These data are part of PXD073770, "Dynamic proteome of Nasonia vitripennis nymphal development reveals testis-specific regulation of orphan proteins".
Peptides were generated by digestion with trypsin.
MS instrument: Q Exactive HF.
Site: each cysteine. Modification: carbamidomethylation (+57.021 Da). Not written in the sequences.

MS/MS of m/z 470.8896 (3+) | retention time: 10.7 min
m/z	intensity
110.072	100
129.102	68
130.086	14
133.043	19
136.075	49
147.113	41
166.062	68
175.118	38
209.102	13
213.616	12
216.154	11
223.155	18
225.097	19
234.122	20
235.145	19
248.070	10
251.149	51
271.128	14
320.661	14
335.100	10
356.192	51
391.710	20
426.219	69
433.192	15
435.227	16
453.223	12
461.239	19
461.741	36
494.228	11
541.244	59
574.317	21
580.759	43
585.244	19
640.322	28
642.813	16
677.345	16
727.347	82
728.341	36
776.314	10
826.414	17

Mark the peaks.
| m/z | ion |
|---|---|
| 110.072 | imm. H |
| 133.043 | imm. C(cam) |
| 175.118 | y1+ |
| 213.616 | y3++ |
| 223.155 | a2+ |
| 225.097 | internal-HS |
| 248.070 | internal-SC |
| 251.149 | b2+ |
| 271.128 | y4++ |
| 320.661 | y5++ |
| 335.100 | internal-SSC |
| 426.219 | y3+ |
| 433.192 | y11+++ |
| 541.244 | y4+ |
| 580.759 | y10++ |
| 585.244 | b5+ |
| 640.322 | y5+ |
| 727.347 | y6+ |
| 826.414 | y7+ |

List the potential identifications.
IHSSCVSVDHNR
Probability: 99%